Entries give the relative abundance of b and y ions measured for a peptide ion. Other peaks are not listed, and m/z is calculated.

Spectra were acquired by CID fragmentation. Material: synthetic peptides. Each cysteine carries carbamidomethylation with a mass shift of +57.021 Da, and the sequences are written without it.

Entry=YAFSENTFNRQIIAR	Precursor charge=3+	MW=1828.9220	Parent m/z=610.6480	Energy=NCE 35
175.119	2 y1
180.124	1 y3^2+
235.108	71 b2
246.156	3 y2
300.695	2 y5^2+
359.240	15 y3
378.746	10 y6^2+
382.176	19 b3
435.767	15 y7^2+
469.208	11 b4
472.324	11 y4
509.301	24 y8^2+
559.825	23 y9^2+
598.251	83 b5
600.383	28 y5
616.847	17 y10^2+
679.810	17 b11^2+
681.368	62 y11^2+
712.294	13 b6
724.884	314 y12^2+
736.352	22 b12^2+
756.484	8 y6
792.894	10 b13^2+
798.418	1000 y13^2+
813.341	12 b7
828.412	11 b14^2+
833.937	128 y14^2+
870.527	3 y7
960.410	4 b8
1017.595	2 y8
1074.453	8 b9
1118.643	1 y9
1230.554	1 b10
//

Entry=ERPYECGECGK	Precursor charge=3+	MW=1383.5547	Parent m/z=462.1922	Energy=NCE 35
147.113	7 y1
192.106	1 b3^2+
204.134	33 y2
247.107	11 y4^2+
273.637	8 b4^2+
275.618	103 y5^2+
286.151	34 b2
338.158	246 b5^2+
355.633	566 y6^2+
364.165	183 y3
383.204	32 b3
418.174	174 b6^2+
420.155	106 y7^2+
446.685	76 b7^2+
493.208	133 y4
501.686	12 y8^2+
511.206	34 b8^2+
546.267	51 b4
550.213	1000 y9^2+
550.229	1000 y5
591.221	17 b9^2+
619.732	29 b10^2+
628.263	32 y10^2+
675.310	136 b5
710.260	327 y6
835.340	11 b6
839.302	7 y7
892.362	1 b7
1021.404	1 b8
//

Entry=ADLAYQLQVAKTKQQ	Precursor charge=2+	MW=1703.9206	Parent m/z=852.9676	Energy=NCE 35
275.135	39 y2
300.155	48 b3
371.193	54 b4
403.230	83 y3
504.278	168 y4
522.314	12 y9^2+
534.256	70 b5
586.343	33 y10^2+
601.332	3 b11^2+
632.373	303 y5
662.314	79 b6
667.875	202 y11^2+
703.394	487 y12^2+
703.410	487 y6
715.904	51 b13^2+
759.936	570 y13^2+
775.398	127 b7
779.933	1000 b14^2+
802.478	249 y7
817.449	26 y14^2+
903.457	87 b8
930.537	169 y8
1002.525	228 b9
1043.621	249 y9
1073.563	171 b10
1171.679	142 y10
1201.658	45 b11
1302.705	155 b12
1334.743	82 y11
1405.780	15 y12
1430.800	380 b13
1518.864	1 y13
1558.859	11 b14
//

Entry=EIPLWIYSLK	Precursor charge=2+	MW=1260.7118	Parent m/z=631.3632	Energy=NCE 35
243.134	65 b2
260.197	11 y2
312.192	1 y5^2+
340.187	3 b3
347.229	26 y3
405.231	5 y6^2+
453.271	11 b4
510.292	1000 y4
510.300	1000 y8^2+
566.842	5 y9^2+
623.376	147 y5
639.350	5 b5
752.434	13 b6
809.456	70 y6
915.497	12 b7
922.540	12 y7
1002.529	3 b8
1019.592	297 y8
1115.614	7 b9
1132.677	11 y9
//

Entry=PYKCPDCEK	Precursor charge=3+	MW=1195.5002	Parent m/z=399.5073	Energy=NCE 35
138.581	7 y2^2+
147.113	74 y1
195.113	30 b3^2+
261.123	140 b2
275.128	77 b4^2+
276.110	28 y4^2+
276.155	28 y2
324.637	163 y5^2+
381.168	1000 b6^2+
389.218	224 b3
404.652	36 y6^2+
436.186	143 y3
461.183	152 b7^2+
468.699	447 y7^2+
525.705	438 b8^2+
549.249	118 b4
550.231	654 y8^2+
551.213	132 y4
646.302	18 b5
648.266	140 y5
761.329	12 b6
808.296	68 y6
921.359	2 b7
1050.402	2 b8
//

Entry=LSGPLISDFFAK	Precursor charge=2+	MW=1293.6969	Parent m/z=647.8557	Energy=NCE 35
201.123	19 b2
218.150	14 y2
258.145	5 b3
355.198	28 b4
365.218	34 y3
468.282	117 b5
470.761	7 y8^2+
512.287	92 y4
519.287	323 y9^2+
547.798	619 y10^2+
581.366	249 b6
591.314	119 y11^2+
627.314	93 y5
668.398	11 b7
714.346	1000 y6
783.425	41 b8
827.430	335 y7
930.493	18 b9
940.514	60 y8
1037.567	97 y9
1077.562	22 b10
1094.588	207 y10
1148.599	24 b11
1181.620	48 y11
//

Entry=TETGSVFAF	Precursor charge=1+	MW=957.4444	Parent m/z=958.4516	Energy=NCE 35
332.145	30 b3
384.192	35 y3
389.167	33 b4
476.199	34 b5
483.260	37 y4
570.292	16 y5
575.267	424 b6
627.314	54 y6
722.336	422 b7
728.361	514 y7
793.373	1000 b8
//

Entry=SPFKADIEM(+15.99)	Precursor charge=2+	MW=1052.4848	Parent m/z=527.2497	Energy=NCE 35
166.053	316 y1
185.092	51 b2
266.150	3 b5^2+
295.096	166 y2
332.160	71 b3
380.205	12 b7^2+
408.180	85 y3
435.207	152 y7^2+
444.727	97 b8^2+
460.255	110 b4
483.734	291 y8^2+
523.207	1 y4
531.293	6 b5
594.244	114 y5
646.320	165 b6
722.339	127 y6
759.404	537 b7
869.407	209 y7
888.446	1000 b8
966.460	4 y8
//